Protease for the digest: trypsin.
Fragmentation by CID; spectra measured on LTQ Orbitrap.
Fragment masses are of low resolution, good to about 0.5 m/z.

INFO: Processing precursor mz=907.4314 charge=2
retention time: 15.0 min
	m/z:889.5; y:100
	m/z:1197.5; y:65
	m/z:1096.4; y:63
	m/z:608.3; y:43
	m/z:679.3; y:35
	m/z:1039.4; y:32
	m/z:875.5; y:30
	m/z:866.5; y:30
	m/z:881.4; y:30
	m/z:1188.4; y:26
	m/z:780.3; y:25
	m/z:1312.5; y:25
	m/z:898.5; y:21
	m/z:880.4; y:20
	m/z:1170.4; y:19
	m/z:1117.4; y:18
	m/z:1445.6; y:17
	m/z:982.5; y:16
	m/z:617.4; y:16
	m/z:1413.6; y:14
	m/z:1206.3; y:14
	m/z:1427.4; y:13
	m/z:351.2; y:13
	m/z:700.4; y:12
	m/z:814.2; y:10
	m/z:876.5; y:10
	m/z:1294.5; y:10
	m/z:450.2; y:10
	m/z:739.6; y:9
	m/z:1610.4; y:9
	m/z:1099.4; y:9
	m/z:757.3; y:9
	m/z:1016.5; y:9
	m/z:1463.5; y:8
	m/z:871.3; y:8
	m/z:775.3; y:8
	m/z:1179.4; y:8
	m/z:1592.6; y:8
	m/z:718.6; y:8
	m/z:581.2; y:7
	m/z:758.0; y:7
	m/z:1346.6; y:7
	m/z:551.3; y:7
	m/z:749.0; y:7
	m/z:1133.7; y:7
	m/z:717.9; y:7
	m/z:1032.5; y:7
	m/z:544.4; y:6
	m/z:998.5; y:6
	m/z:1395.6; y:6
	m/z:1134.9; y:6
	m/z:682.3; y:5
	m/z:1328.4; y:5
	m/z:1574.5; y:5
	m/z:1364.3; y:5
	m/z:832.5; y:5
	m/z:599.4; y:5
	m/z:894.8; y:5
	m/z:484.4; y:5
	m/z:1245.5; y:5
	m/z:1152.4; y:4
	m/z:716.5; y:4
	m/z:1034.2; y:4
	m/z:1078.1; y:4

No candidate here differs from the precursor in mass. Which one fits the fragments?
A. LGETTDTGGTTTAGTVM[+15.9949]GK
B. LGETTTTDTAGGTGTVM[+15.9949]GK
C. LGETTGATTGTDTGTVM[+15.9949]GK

A, sequence LGETTDTGGTTTAGTVM[+15.9949]GK. The b and y ion matches total 24 for A, 12 for B and 14 for C.

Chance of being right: 99%
Peak assignments: 351.2 [y3+], 450.2 [y4+], 551.3 [y5+], 608.3 [y6+], 617.4 [b6+], 679.3 [y7+], 700.4 [b7-H2O+], 749.0 [y16-H2O++], 757.3 [b8-H2O+], 758.0 [y16++], 775.3 [b8+], 780.3 [y8+], 832.5 [b9+], 881.4 [y9+], 898.5 [precursor-H2O++], 982.5 [y10+], 1039.4 [y11+], 1096.4 [y12+], 1117.4 [b12-H2O+], 1179.4 [y13-H2O+], 1197.5 [y13+], 1245.5 [b14-H2O+], 1294.5 [y14-H2O+], 1312.5 [y14+], 1346.6 [b15-H2O+], 1395.6 [y15-H2O+], 1413.6 [y15+], 1445.6 [b16-H2O+]